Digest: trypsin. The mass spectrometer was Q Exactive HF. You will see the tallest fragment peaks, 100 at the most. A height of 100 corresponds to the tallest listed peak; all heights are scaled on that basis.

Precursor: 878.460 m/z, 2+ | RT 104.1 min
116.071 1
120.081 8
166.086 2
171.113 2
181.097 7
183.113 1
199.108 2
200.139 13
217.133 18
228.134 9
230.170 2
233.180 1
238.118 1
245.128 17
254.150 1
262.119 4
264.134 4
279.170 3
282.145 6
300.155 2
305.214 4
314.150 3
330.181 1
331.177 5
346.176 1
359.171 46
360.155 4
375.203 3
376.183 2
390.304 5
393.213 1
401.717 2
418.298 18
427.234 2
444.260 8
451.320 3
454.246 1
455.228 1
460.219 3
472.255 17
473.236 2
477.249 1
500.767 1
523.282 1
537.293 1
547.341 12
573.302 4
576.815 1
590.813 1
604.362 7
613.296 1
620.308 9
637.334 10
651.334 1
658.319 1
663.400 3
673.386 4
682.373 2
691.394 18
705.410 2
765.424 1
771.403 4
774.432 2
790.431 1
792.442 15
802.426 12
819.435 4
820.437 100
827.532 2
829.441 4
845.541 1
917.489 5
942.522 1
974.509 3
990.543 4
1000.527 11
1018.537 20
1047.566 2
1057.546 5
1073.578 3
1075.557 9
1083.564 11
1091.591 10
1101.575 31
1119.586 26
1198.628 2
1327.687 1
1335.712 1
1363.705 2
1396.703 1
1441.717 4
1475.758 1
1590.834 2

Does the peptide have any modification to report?
Yes, it is modified: a TMTpro tag on the N-terminus.

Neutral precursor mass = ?
1754.905 Da [(m/z − 1.00728) × 2].

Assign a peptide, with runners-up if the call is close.
1. (tmtpro)-IEGSEPTTPFNLF - 99%

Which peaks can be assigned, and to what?
820.437  b5+
359.171  int PFN
1101.575  b8-H2O+
1119.586  b8+
1018.537  b7+
691.394  b4+
217.133  int PF-CO
418.298  b1+
245.128  int PF
472.255  int PFNL
792.442  a5+
200.139  int NL-CO
547.341  b2+
802.426  b5-H2O+
1000.527  b7-H2O+
637.334  y5+
1091.591  a8+
228.134  int NL
620.308  y5-NH3+
120.081  imm(F)
604.362  b3+
181.097  int PT-H2O
282.145  int PTT-H2O
917.489  b6+
390.304  a1+
990.543  a7+
262.119  int FN
305.214  cleaved tag
673.386  b4-H2O+
279.170  y2+
663.400  a4+
460.219  int TPFN
375.203  y3-H2O+
199.108  int PT
1590.834  b12+
376.183  y3-NH3+
171.113  int PT-CO
1363.705  b10+
1198.628  b9-H2O+
300.155  int PTT
166.086  y1+
393.213  y3+
346.176  int TPF
658.319  int PTTPFN
1335.712  a10+